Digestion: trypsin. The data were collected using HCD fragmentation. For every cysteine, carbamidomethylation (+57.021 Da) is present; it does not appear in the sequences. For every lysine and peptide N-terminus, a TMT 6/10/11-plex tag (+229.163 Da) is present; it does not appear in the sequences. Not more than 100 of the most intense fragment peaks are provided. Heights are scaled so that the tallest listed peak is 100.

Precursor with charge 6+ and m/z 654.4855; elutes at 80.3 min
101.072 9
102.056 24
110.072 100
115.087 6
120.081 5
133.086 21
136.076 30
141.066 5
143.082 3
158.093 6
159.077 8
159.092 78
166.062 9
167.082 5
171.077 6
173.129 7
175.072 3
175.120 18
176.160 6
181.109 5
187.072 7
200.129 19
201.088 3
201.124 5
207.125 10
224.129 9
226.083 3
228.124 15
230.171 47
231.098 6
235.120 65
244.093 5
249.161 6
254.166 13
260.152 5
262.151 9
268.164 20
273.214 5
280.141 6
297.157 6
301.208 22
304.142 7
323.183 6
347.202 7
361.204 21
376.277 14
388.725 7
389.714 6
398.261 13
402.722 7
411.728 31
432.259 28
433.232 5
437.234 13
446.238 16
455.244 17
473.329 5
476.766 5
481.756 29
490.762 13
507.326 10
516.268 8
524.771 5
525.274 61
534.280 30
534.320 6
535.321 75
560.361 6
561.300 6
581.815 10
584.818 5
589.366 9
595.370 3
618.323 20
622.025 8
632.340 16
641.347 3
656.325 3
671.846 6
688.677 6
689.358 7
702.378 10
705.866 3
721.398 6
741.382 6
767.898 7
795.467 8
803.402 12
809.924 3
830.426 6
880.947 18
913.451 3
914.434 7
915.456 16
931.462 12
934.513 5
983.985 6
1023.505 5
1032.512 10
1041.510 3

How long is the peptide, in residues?
Length: 33 residues.

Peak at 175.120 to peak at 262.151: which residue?
They sit 87.031 apart, and that matches serine (S) (residue mass 87.032).

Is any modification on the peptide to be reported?
Yes, the peptide has phosphorylation on S18.

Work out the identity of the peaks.
101.072 is immonium Q, 102.056 is immonium E, 110.072 is immonium H, 115.087 is internal AA-CO, 141.066 is internal SA-H2O, 143.082 is internal AA, 158.093 is y1-NH3, 159.077 is internal SA, 159.092 is immonium W, 173.129 is internal SL-CO, 175.120 is y1, 187.072 is internal GE, 201.088 is internal EA, 201.124 is internal SL, 207.125 is internal PH-CO, 230.171 is whole tag, 231.098 is internal TE, 235.120 is internal PH, 244.093 is internal DQ, 262.151 is y2, 268.164 is b3++, 273.214 is a1, 280.141 is internal AAH, 301.208 is b1, 361.204 is b4++, 398.261 is b2, 402.722 is b5-H2O++, 411.728 is b5++, 432.259 is y4, 446.238 is b6-H2O++, 455.244 is b6++, 481.756 is b7-H2O++, 490.762 is b7++, 507.326 is a3, 525.274 is b8-H2O++, 534.280 is b8++, 535.321 is b3, 561.300 is y5, 581.815 is b9-H2O++, 618.323 is y6, 632.340 is b10-H2O++, 641.347 is b10++, 689.358 is y7, 702.378 is y12++, 705.866 is b11++, 721.398 is b4, 741.382 is b12++, 767.898 is y13++, 803.402 is y9, 830.426 is internal PEMKD, 880.947 is b15++, 913.451 is y10-H2O, 914.434 is y10-NH3, 915.456 is y16-H3PO4++, 931.462 is y10, 983.985 is y17-H3PO4++, 1032.512 is b18-H3PO4++

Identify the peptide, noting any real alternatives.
{"APHWTSASLTEAAAHPHS[Phospho]PEMKDQGGAGEGLSR": "98%"}

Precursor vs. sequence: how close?
With a calculated m/z of 654.4851, the error comes to +0.6 ppm.

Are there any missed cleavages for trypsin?
The chain stayed uncut after K22, which makes 1.

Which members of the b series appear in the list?
b1, b2, b3, b4, b5, b6, b7, b8, b10, b11, b12 and b15.